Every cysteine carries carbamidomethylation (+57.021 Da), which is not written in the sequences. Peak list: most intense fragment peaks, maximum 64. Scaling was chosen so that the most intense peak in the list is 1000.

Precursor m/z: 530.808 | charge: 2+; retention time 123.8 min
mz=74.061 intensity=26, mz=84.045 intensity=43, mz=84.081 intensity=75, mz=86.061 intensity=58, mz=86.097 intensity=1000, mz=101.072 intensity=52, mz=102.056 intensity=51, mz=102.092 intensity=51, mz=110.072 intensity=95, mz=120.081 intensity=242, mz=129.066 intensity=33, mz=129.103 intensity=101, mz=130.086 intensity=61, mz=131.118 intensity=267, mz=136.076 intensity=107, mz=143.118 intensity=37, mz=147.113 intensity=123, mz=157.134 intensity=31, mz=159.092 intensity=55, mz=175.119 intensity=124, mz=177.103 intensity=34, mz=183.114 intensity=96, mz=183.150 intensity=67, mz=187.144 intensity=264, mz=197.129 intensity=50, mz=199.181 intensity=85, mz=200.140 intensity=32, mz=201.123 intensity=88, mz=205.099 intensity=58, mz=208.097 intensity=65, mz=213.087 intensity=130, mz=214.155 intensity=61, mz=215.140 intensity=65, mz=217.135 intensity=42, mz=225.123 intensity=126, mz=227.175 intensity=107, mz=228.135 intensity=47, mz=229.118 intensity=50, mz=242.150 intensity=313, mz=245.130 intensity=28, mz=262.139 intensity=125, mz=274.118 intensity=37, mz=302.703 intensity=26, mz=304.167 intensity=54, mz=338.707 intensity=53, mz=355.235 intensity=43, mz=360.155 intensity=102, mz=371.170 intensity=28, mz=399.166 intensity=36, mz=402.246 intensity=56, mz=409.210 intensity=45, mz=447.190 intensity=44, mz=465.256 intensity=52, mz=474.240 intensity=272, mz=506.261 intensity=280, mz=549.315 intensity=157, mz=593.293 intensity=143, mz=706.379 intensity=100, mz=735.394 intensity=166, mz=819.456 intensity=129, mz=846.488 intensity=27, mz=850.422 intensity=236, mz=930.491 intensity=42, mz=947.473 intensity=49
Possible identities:
* LQLLSPFDK (99%)
Molecular formula: C50H81N11O14
Matched intensity: 56%
Cleavages seen: 7 of 8
Organism: Caenorhabditis elegans
What each peak is:
147.113  y1+
262.139  y2+
409.210  y3+
506.261  y4+
593.293  y5+
706.379  y6+
819.456  y7+
242.150  b2+
355.235  b3+
129.103  y1-H2O+
130.086  y1-NH3+
930.491  y8-NH3+
465.256  y8-H2O++
225.123  b2-NH3+
214.155  a2+
183.114  LS-H2O internal
199.181  LL-CO internal
201.123  LS internal
217.135  PF-CO internal
227.175  LL internal
245.130  PF internal
360.155  PFD internal
447.190  SPFD internal
84.045  Q-NH3 immonium
84.081  K-NH3 immonium
86.097  L/I immonium
101.072  Q immonium
120.081  F immonium
Probable second peptide in the scan: IPDWFLNR (2+), giving y1+ 175.119, y3+ 402.246, y4+ 549.315, y5+ 735.394, y6+ 850.422, y7+ 947.473

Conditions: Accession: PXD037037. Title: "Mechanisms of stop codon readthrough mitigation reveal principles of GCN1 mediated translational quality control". Species listed for the study: Caenorhabditis elegans and Homo sapiens. The proteins were cleaved with trypsin. The instrument in this experiment was Q Exactive HF; ions were fragmented by HCD.